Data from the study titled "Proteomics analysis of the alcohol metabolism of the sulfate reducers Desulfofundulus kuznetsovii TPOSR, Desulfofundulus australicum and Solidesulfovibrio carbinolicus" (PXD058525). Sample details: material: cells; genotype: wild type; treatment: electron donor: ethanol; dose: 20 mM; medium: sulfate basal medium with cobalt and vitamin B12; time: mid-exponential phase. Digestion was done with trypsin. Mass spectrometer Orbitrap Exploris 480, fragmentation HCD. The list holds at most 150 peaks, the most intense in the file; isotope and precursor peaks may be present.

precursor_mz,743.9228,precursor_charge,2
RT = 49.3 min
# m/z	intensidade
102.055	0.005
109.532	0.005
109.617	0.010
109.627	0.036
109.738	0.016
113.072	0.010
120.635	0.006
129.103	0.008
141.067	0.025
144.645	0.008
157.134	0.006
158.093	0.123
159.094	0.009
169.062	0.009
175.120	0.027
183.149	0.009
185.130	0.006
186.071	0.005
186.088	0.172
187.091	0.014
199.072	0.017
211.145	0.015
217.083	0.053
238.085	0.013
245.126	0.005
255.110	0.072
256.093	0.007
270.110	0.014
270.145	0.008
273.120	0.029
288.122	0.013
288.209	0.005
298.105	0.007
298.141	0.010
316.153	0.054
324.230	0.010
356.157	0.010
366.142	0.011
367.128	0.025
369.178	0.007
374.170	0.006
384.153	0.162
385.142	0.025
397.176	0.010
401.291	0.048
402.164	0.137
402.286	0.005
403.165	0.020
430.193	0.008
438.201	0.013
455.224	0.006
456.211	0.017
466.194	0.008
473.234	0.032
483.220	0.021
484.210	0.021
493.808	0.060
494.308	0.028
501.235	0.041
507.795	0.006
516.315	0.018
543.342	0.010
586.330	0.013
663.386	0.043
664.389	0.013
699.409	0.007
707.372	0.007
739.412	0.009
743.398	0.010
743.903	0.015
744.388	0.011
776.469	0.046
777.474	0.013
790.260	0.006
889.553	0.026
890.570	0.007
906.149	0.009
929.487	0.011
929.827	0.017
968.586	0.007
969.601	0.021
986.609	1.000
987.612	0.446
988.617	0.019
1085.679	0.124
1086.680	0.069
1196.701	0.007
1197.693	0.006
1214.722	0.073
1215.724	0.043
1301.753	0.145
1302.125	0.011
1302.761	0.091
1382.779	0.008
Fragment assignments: 175.120 (y1+ +R); 401.291 (y3+ +LL); 516.315 (y4+ +D); 663.386 (y5+ +F); 776.469 (y6+ +L); 889.553 (y7+ +L); 986.609 (y8+ +P); 493.808 (y8++); 1085.679 (y9+ +V); 543.342 (y9++); 1214.722 (y10+ +E); 1301.753 (y11+ +S); 186.088 (b2+ +NA); 273.120 (b3+ +S); 402.164 (b4+ +E); 501.235 (b5+ +V); 1196.701 (y10-H2O+); 169.062 (b2-NH3+); 255.110 (b3-H2O+); 256.093 (b3-NH3+); 384.153 (b4-H2O+); 385.142 (b4-NH3+); 483.220 (b5-H2O+); 484.210 (b5-NH3+); 158.093 (a2+); 245.126 (a3+); 374.170 (a4+); 473.234 (a5+); 183.149 (internal PL-CO); 199.072 (internal SE-H2O); 211.145 (internal PL); 217.083 (internal SE); 270.110 (internal ASE-H2O); 288.122 (internal ASE); 298.141 (internal SEV-H2O); 316.153 (internal SEV); 324.230 (internal PLL); 586.330 (internal PLLFD); 699.409 (internal PLLFDL); 102.055 (imm(E)); 187.091 (b2+ isotope); 403.165 (b4+ isotope); 494.308 (y8++ isotope); 664.389 (y5+ isotope); 777.474 (y6+ isotope); 987.612 (y8+ isotope); 988.617 (y8+ 2nd isotope); 1086.680 (y9+ isotope); 1215.724 (y10+ isotope); 1302.761 (y11+ isotope)
Interpretation: NASEVPLLFDLLR
Assignment confidence: 99%
PTMs: none
Molecular formula: C68H111N17O20
Calculated monoisotopic mass: 1485.8191 Da
Share of listed intensity explained: 88%
Protein: Pre-heme d1 synthase (ahbC, A0A4V0YR99)